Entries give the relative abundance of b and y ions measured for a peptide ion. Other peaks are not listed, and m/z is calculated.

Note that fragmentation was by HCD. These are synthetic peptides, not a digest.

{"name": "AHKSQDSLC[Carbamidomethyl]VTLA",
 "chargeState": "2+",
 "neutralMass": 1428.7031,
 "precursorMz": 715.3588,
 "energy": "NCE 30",
 "msms": [[203.139, 60, "y2"], [209.103, 93, "b2"], [304.187, 23, "y3"], [337.198, 16, "b3"], [424.230, 5, "b4"], [434.220, 24, "b8(2+)"], [514.235, 100, "b9(2+)"], [552.289, 17, "b5"], [563.769, 44, "b10(2+)"], [614.293, 54, "b11(2+)"], [667.316, 29, "b6"], [670.835, 22, "b12(2+)"], [754.348, 22, "b7"], [867.432, 66, "b8"], [1027.463, 57, "b9"], [1093.519, 7, "y10"], [1126.531, 58, "b10"], [1221.614, 10, "y11"], [1227.579, 31, "b11"]]}

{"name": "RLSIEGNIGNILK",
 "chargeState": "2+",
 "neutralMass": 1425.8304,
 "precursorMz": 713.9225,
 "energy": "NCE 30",
 "msms": [[147.113, 53, "y1"], [260.197, 65, "y2"], [373.281, 11, "y3"], [385.711, 9, "b7(2+)"], [442.253, 14, "b8(2+)"], [470.764, 14, "b9(2+)"], [487.324, 8, "y4"], [527.786, 28, "b10(2+)"], [544.345, 11, "y5"], [584.328, 57, "b11(2+)"], [599.351, 21, "b5"], [770.416, 42, "b7"], [828.494, 9, "y8"], [883.500, 19, "b8"], [940.521, 20, "b9"], [957.536, 5, "y9"], [1054.564, 100, "b10"], [1167.648, 72, "b11"], [1280.732, 44, "b12"]]}

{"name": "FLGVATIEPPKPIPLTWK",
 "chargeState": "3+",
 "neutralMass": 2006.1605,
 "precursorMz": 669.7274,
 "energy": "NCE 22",
 "msms": [[147.113, 1, "y1"], [261.160, 27, "b2"], [318.181, 8, "b3"], [417.250, 9, "b4"], [488.287, 3, "b5"], [588.861, 6, "y10(2+)"], [644.377, 2, "y5"], [653.382, 2, "y11(2+)"], [709.924, 3, "y12(2+)"], [760.448, 12, "y13(2+)"], [787.471, 1, "b15(2+)"], [795.966, 41, "y14(2+)"], [831.461, 2, "b8"], [845.501, 6, "y15(2+)"], [874.011, 100, "y16(2+)"], [930.553, 5, "y17(2+)"], [1176.714, 1, "y10"]]}

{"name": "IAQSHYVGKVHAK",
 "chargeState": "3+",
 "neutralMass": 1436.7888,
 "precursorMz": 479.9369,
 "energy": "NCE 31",
 "msms": [[147.113, 8, "y1"], [185.128, 22, "b2"], [218.150, 5, "y2"], [355.209, 8, "y3"], [454.277, 3, "y4"], [519.796, 18, "y9(2+)"], [563.312, 26, "y10(2+)"], [627.341, 38, "y11(2+)"], [639.394, 18, "y6"], [662.860, 100, "y12(2+)"], [700.341, 4, "b6"], [738.462, 12, "y7"], [901.525, 10, "y8"]]}

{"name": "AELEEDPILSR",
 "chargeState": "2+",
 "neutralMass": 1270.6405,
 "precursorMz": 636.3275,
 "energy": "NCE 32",
 "msms": [[175.119, 4, "y1"], [201.087, 50, "b2"], [262.151, 10, "y2"], [293.190, 3, "y5(2+)"], [314.171, 11, "b3"], [350.703, 1, "y6(2+)"], [375.235, 8, "y3"], [415.224, 2, "y7(2+)"], [443.214, 3, "b4"], [479.746, 1, "y8(2+)"], [488.319, 2, "y4"], [536.288, 1, "y9(2+)"], [572.256, 1, "b5"], [585.372, 100, "y5"], [687.283, 1, "b6"], [700.399, 21, "y6"], [784.336, 1, "b7"], [829.441, 39, "y7"], [897.420, 1, "b8"], [958.484, 36, "y8"], [1010.504, 1, "b9"], [1071.568, 21, "y9"], [1200.611, 1, "y10"]]}

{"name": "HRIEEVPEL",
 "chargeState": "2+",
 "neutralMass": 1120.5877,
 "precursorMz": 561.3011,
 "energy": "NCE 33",
 "msms": [[132.102, 8, "y1"], [261.145, 5, "y2"], [268.651, 1, "b4(2+)"], [294.167, 5, "b2"], [333.172, 14, "b5(2+)"], [358.197, 51, "y3"], [382.706, 19, "b6(2+)"], [407.251, 1, "b3"], [431.233, 7, "b7(2+)"], [457.266, 1, "y4"], [495.754, 3, "b8(2+)"], [536.294, 8, "b4"], [665.337, 98, "b5"], [764.405, 100, "b6"], [984.536, 1, "y8"], [990.500, 14, "b8"]]}

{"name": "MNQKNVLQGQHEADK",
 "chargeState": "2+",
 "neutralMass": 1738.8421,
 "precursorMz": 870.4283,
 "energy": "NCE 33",
 "msms": [[147.113, 15, "y1"], [246.091, 43, "b2"], [262.140, 23, "y2"], [333.177, 29, "y3"], [374.149, 48, "b3"], [462.219, 30, "y4"], [502.244, 11, "b4"], [599.278, 79, "y5"], [616.287, 47, "b5"], [683.857, 21, "y12(2+)"], [704.344, 13, "b12(2+)"], [715.356, 33, "b6"], [739.862, 37, "b13(2+)"], [747.887, 26, "y13(2+)"], [784.358, 98, "y7"], [797.376, 47, "b14(2+)"], [804.908, 18, "y14(2+)"], [828.440, 20, "b7"], [912.417, 43, "y8"], [956.498, 16, "b8"], [1025.501, 100, "y9"], [1124.569, 40, "y10"], [1238.612, 96, "y11"], [1278.637, 9, "b11"], [1366.707, 26, "y12"]]}